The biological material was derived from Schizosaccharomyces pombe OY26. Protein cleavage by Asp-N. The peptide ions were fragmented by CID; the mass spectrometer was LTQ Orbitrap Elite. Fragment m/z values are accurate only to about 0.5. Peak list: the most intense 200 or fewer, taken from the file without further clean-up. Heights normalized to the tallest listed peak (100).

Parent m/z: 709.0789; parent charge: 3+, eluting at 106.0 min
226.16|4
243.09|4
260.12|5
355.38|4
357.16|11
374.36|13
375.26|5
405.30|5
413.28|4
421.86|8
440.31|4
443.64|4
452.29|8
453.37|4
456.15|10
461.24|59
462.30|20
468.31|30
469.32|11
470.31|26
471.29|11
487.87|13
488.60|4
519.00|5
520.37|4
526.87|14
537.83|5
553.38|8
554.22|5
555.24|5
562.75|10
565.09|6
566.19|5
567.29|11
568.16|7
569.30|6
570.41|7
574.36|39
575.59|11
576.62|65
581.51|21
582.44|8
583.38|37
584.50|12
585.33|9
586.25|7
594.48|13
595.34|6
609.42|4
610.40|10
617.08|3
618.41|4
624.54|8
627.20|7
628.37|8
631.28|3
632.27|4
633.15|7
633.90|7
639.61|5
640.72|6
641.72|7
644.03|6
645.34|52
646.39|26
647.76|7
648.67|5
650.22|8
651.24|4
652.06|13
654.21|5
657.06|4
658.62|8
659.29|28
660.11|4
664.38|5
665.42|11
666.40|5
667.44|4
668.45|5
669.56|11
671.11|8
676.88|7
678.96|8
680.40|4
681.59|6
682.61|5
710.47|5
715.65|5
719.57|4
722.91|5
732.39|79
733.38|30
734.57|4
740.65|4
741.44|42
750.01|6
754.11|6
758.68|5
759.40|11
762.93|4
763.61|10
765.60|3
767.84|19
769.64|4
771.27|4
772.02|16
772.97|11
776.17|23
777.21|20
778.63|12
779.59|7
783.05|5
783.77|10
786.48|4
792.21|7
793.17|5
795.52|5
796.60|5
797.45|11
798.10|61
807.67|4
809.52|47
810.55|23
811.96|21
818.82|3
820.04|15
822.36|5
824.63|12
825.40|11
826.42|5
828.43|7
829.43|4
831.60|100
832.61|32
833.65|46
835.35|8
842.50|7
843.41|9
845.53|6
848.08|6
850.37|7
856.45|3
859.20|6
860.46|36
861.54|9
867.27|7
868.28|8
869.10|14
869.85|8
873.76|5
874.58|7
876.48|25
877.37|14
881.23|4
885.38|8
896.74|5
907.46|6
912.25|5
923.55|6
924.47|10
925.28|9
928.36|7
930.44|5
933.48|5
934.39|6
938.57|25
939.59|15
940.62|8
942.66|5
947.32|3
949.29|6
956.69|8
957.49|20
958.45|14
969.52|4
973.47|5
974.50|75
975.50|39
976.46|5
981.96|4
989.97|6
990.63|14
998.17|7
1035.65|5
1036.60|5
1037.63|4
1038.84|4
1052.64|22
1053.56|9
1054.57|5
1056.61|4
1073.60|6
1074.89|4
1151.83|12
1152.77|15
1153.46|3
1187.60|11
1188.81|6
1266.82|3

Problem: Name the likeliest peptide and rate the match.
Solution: {"DIKILLLENVNQSALSNLK": "near certain"}

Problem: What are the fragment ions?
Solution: 260.12 (y2), 357.16 (b3), 374.36 (y3), 461.24 (y4), 462.30 (y4 isotope), 470.31 (b4), 471.29 (b4 isotope), 487.87 (y9++), 526.87 (b9++), 567.29 (b10-H2O++), 574.36 (y5), 576.62 (b10++), 583.38 (b5), 584.50 (b5 isotope), 594.48 (y11++), 645.34 (y6), 646.39 (y6 isotope), 659.29 (y12++), 732.39 (y7), 733.38 (y7 isotope), 772.02 (y14++), 809.52 (b7), 810.55 (b7 isotope), 843.41 (y8-NH3), 860.46 (y8), 861.54 (y8 isotope), 924.47 (b17-H2O++), 938.57 (b8), 939.59 (b8 isotope), 957.49 (y9-NH3), 958.45 (y9-NH3 isotope), 974.50 (y9), 975.50 (y9 isotope), 1052.64 (b9), 1053.56 (b9 isotope), 1073.60 (y10), 1187.60 (y11)

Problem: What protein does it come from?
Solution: Putative D-3-phosphoglycerate dehydrogenase (SPCC364.07, P87228), residues 55 to 73.

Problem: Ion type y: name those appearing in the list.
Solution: y2, y3, y4, y5, y6, y7, y8, y9, y10, y11, y12 and y14.

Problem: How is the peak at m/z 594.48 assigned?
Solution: That's y11++ at m/z 594.48, in other words the last 11 residues (NVNQSALSNLK), charge 2+.